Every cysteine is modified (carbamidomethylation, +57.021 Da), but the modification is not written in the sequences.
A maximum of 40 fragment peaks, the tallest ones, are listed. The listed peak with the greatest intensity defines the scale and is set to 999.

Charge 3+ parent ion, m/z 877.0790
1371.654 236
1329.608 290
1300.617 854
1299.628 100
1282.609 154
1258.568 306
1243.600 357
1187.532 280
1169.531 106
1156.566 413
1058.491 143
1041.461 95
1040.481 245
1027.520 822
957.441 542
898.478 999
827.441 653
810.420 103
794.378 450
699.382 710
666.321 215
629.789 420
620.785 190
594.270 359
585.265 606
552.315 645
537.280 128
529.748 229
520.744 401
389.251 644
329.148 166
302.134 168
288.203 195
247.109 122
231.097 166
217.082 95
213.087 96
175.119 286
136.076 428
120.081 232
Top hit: ALNHTEQYTEAAGSQ[+0.9840]EAQFYTLR - 99%
Mods: deamidation on Q15 | Elemental formula: C114H169N31O41 | Calculated monoisotopic mass: 2628.2092 Da | Mass error: +2.3 ppm | Bonds covered: 18 of 22 | Protein match: Xaa-Arg dipeptidase (PM20D2, Q8IYS1) | Protein positions: 374-396 | Protein's organism: Homo sapiens | Residues the ladder does not order: A1-T5
Ions assigned: y(1) 175.119, y(2) 288.203, y(3) 389.251, y(4) 552.315, y(5) 699.382, y(6) 827.441, y(7) 898.478, y(8) 1027.520, y(9) 1156.566, y(10) 1243.600, y(11) 1300.617, y(12) 1371.654, b(5) 537.280, b(6) 666.321, b(7) 794.378, b(8) 957.441, b(9) 1058.491, b(9)^2+ 529.748, b(10) 1187.532, b(10)^2+ 594.270, b(11) 1258.568, b(11)^2+ 629.789, b(12) 1329.608, y(6)-17 810.420, y(11)-18 1282.609, b(9)-18 1040.481, b(9)-17 1041.461, b(9)-18^2+ 520.744, b(10)-18 1169.531, b(10)-18^2+ 585.265, b(11)-18^2+ 620.785, internal-TE-18 213.087, internal-SQ[+0.9840] 217.082, internal-TE 231.097, internal-TEA 302.134, internal-EAQ 329.148, Imm-F 120.081, Imm-Y 136.076

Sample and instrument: The sample was prepared from Homo sapiens. How were the ions fragmented? By HCD.